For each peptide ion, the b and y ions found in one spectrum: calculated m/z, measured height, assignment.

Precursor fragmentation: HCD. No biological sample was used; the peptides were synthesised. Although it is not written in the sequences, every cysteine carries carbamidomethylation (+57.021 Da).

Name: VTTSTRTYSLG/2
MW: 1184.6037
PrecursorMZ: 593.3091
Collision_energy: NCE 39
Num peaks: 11
189.123 21 y2
201.123 45 b2
646.352 6 b6
696.367 11 y6
747.400 7 b7
797.415 26 y7
884.447 45 y8
910.463 10 b8
985.495 100 y9
997.495 20 b9
1086.543 37 y10

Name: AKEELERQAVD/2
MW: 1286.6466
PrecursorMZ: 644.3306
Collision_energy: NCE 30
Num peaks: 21
134.045 2 y1
200.139 51 b2
233.113 13 y2
304.150 2 y3
329.182 22 b3
428.730 3 b7^2
432.209 3 y4
458.225 8 b4
492.759 17 b8^2
528.278 93 b9^2
571.309 9 b5
577.812 100 b10^2
588.310 19 y5
608.812 33 y10^2
700.351 5 b6
717.353 25 y6
830.437 26 y7
959.479 36 y8
984.511 6 b8
1055.548 14 b9
1088.522 88 y9

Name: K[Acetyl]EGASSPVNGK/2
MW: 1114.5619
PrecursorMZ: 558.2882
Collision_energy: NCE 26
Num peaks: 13
147.113 11 y1
204.134 11 y2
300.155 53 b2
318.177 9 y3
357.177 15 b3
428.214 13 b4
514.298 13 y5
601.330 12 y6
688.362 24 y7
759.400 9 y8
798.399 9 b8
816.421 100 y9
945.464 13 y10

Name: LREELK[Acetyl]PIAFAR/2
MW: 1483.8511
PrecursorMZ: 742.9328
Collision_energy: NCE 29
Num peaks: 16
175.119 72 y1
270.192 16 b2
464.262 8 y4
528.278 42 b4
546.824 28 b9^2
674.398 100 y6
686.391 15 y11^2
811.467 57 b6
844.504 51 y7
957.588 57 y8
1021.604 28 b8
1086.631 39 y9
1092.641 41 b9
1215.673 57 y10
1239.710 27 b10
1310.747 47 b11

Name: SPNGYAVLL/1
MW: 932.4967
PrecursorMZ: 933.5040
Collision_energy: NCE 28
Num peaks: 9
185.092 4 b2
245.186 4 y2
299.135 4 b3
356.156 19 b4
519.220 40 b5
590.257 77 b6
689.325 100 b7
802.409 42 b8
846.472 2 y8

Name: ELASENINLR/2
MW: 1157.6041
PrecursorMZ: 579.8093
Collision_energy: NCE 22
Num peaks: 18
175.119 18 y1
243.134 61 b2
288.203 15 y2
314.171 22 b3
379.711 3 y6^2
401.203 5 b4
402.246 59 y3
423.227 26 y7^2
458.746 43 y8^2
515.330 25 y4
530.246 4 b5
629.373 79 y5
644.289 2 b6
757.373 3 b7
758.416 47 y6
845.448 85 y7
916.485 100 y8
984.500 1 b9

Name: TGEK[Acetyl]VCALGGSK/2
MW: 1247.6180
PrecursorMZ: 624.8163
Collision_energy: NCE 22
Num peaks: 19
147.113 6 y1
159.076 7 b2
288.119 18 b3
291.166 4 y3
348.188 34 y4
458.225 47 b4
461.272 7 y5
481.260 20 y9^2
532.309 17 y6
545.782 30 y10^2
557.293 49 b5
574.292 17 y11^2
692.340 100 y7
717.324 7 b6
788.361 6 b7
791.408 57 y8
901.445 9 b8
961.514 30 y9
1102.520 6 b11

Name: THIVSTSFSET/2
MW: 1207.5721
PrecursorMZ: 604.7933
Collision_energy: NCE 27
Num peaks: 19
120.066 64 y1
239.114 78 b2
249.108 36 y2
336.140 29 y3
352.198 87 b3
363.693 5 b7^2
437.227 7 b8^2
451.266 67 b4
480.743 34 b9^2
483.209 11 y4
538.298 24 b5
545.264 22 b10^2
639.346 29 b6
726.378 79 b7
758.320 5 y7
873.446 70 b8
960.479 100 b9
970.473 4 y9
1089.521 49 b10

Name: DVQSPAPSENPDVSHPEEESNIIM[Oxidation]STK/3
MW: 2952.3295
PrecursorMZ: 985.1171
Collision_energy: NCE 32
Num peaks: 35
147.113 5 y1
215.103 62 b2
248.160 6 y2
335.193 20 y3
343.161 100 b3
430.193 56 b4
482.228 34 y4
527.246 5 b5
595.312 16 y5
598.283 9 b6
697.329 11 y12^2
708.396 4 y6
765.859 3 y13^2
809.375 8 y14^2
822.439 4 y7
858.909 9 y15^2
909.471 9 y8
916.423 3 y16^2
964.949 38 y17^2
1021.970 22 y18^2
1038.514 4 y9
1086.492 10 y19^2
1130.008 13 y20^2
1167.556 6 y10
1178.534 97 y21^2
1180.020 11 b22^2
1214.053 20 y22^2
1262.579 65 y23^2
1296.599 3 y11
1306.095 20 y24^2
1393.651 48 y12
1530.710 9 y13
1617.742 13 y14
1716.811 5 y15
1928.891 5 y17

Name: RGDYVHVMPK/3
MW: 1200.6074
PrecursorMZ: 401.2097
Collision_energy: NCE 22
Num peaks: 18
147.113 16 y1
244.166 34 y2
306.170 47 y5^2
329.157 19 b3
355.705 3 y6^2
364.677 100 b6^2
375.206 29 y3
414.212 96 b7^2
437.236 15 y7^2
474.274 30 y4
479.732 65 b8^2
492.220 37 b4
528.258 8 b9^2
591.289 48 b5
611.333 20 y5
728.347 6 b6
827.416 4 b7
958.456 2 b8

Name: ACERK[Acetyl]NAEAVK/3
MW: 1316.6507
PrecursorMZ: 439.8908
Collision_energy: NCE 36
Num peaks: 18
147.113 100 y1
232.075 16 b2
246.181 31 y2
317.218 25 y3
401.187 20 b6^2
436.706 2 b7^2
446.261 11 y4
479.277 4 y8^2
501.227 4 b8^2
517.298 13 y5
543.799 31 y9^2
623.814 25 y10^2
631.341 4 y6
687.324 3 b5
801.367 12 b6
872.404 3 b7
1001.447 36 b8
1072.484 21 b9